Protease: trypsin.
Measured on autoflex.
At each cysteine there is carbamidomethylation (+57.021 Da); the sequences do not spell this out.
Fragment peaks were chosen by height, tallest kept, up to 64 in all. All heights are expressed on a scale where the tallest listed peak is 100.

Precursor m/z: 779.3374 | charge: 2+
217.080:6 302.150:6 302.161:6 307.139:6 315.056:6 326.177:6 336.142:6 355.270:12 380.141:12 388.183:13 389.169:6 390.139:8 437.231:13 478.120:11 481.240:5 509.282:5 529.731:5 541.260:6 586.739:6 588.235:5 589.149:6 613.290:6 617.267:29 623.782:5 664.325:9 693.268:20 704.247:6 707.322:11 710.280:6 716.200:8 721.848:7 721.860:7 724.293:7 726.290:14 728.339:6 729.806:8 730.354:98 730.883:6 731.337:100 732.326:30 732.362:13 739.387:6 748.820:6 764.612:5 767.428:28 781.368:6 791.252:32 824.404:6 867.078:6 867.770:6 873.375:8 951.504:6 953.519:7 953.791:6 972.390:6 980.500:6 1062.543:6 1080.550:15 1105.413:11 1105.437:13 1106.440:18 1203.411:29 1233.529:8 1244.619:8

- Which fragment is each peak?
  315.056 [y2]; 478.120 [y3]; 791.252 [y6]; 1203.411 [y10]; 355.270 [b3]; 767.428 [b7]; 951.504 [b9]; 1080.550 [b10]; 217.080 [y2-H3PO4]; 380.141 [y3-H3PO4]; 589.149 [y4-H2O]; 693.268 [y6-H3PO4]; 1105.437 [y10-H3PO4]; 1233.529 [y11-H3PO4]; 617.267 [y11-H3PO4^2]; 1062.543 [b10-H2O]; 730.354 [p-H3PO4^2]

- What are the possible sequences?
  LLKPGEEPSEYT(+79.97)D, probability 0.99